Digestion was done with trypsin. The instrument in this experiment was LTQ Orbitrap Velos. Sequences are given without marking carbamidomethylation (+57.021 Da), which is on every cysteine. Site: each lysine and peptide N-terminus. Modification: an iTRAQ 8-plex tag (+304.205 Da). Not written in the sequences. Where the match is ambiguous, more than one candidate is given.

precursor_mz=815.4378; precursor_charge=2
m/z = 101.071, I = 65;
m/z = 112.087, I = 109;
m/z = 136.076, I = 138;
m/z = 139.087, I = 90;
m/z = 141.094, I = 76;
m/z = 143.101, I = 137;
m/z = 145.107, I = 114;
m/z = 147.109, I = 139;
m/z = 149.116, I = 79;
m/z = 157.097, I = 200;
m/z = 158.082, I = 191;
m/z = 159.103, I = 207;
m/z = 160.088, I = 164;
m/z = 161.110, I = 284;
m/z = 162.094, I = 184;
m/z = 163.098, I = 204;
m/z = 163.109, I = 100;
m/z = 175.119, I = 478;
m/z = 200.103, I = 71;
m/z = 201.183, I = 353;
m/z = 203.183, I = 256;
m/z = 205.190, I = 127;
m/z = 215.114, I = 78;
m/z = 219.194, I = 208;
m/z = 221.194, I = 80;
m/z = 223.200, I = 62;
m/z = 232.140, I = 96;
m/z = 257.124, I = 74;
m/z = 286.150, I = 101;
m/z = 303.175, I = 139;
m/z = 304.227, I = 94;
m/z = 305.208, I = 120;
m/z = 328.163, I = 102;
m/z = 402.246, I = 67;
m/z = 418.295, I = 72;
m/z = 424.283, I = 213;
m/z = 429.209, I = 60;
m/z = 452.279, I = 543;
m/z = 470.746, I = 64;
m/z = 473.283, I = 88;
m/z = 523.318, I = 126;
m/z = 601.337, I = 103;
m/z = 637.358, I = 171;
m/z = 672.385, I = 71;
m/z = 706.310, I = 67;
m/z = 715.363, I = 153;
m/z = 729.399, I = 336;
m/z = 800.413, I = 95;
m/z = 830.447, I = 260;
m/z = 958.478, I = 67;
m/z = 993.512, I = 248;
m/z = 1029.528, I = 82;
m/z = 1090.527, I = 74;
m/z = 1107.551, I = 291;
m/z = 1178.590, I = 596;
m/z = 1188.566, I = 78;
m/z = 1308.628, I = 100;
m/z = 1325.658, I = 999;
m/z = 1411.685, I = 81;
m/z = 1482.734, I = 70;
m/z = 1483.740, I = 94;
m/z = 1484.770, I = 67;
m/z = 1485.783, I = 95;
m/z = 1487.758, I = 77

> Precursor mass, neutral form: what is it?
In daltons, 1628.861, from (m/z − 1.00728) × 2.

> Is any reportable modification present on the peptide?
No, there is none to report.

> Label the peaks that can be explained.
{"immonium Q": 101.071, "immonium R-NH3": 112.087, "immonium Y": 136.076, "y1": 175.119, "AQ internal": 200.103, "y2-NH3": 215.114, "y2": 232.140, "GAQ internal": 257.124, "y3-NH3": 286.150, "y3": 303.175, "GAQA internal": 328.163, "y4": 402.246, "a1": 424.283, "b1": 452.279, "y5": 473.283, "b2": 523.318, "y6": 601.337, "b3": 637.358, "y7": 672.385, "y8": 729.399, "b4": 800.413, "y9": 830.447, "y10": 993.512, "b7": 1029.528, "y11-NH3": 1090.527, "y11": 1107.551, "y12": 1178.590}

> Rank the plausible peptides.
FANYTGAQAVAGR (high)

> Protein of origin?
40S ribosomal protein SA (PTTT1_LOCUS25062, A0A8J9T479), residues 93 to 105.

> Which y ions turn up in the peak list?
y1, y2, y3, y4, y5, y6, y7, y8, y9, y10, y11 and y12.